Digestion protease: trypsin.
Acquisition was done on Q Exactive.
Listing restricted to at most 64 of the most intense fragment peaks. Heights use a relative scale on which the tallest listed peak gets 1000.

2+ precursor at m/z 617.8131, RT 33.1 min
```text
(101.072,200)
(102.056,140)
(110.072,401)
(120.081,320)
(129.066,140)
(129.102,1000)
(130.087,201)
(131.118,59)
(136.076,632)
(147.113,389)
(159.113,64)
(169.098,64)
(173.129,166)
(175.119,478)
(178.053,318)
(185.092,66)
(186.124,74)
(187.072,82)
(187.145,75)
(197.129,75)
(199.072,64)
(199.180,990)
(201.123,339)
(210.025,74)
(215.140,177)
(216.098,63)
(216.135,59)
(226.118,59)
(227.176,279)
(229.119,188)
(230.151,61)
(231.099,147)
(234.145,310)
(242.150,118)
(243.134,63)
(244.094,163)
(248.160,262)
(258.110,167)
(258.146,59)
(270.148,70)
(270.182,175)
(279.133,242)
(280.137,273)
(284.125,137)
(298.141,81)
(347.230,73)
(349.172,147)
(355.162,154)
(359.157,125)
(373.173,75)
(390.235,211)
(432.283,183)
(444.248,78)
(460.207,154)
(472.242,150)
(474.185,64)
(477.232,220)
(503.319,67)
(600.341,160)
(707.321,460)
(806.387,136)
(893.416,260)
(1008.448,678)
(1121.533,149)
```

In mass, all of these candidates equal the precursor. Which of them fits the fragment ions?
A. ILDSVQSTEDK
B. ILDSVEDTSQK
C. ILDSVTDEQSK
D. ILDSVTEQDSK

Candidate D.

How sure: 99%
Explained peaks: {"101.07": "immonium Q", "102.06": "immonium E", "129.10": "y1-H2O", "130.09": "y1-NH3", "147.11": "y1", "199.18": "a2", "216.14": "y2-H2O", "227.18": "b2", "234.15": "y2", "349.17": "y3", "359.16": "internal TEQ", "460.21": "y4-NH3", "474.19": "internal TEQD", "477.23": "y4", "707.32": "y6", "806.39": "y7", "893.42": "y8", "1008.45": "y9", "1121.53": "y10"}